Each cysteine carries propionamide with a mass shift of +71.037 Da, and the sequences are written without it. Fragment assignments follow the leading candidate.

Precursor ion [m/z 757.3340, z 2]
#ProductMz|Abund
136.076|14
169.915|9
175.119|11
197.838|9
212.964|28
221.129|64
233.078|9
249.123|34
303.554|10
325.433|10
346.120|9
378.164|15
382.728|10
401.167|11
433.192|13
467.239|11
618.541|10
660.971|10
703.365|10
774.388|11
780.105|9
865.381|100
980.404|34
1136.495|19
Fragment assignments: 175.119 y1 +R, 865.381 y7, 433.192 y7(2+), 980.404 y8 +D, 1136.495 y10 +GV, 249.123 b2 +TF, 378.164 b3 +E, 221.129 a2, 401.167 internal EGVD
Peptide candidates:
- TFEGVDP(ox)QNTSM(ox)R | 0.35
- something unlisted | 0.65

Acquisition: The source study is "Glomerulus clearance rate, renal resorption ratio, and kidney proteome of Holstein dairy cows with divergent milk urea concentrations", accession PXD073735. Organism(s): Bos taurus. Sample details: strain: German Holstein; material: kidney cortex and medulla; medium: total mixed ration, 15% crude protein. Proteins were cut into peptides with trypsin. MS instrument: Q Exactive HF.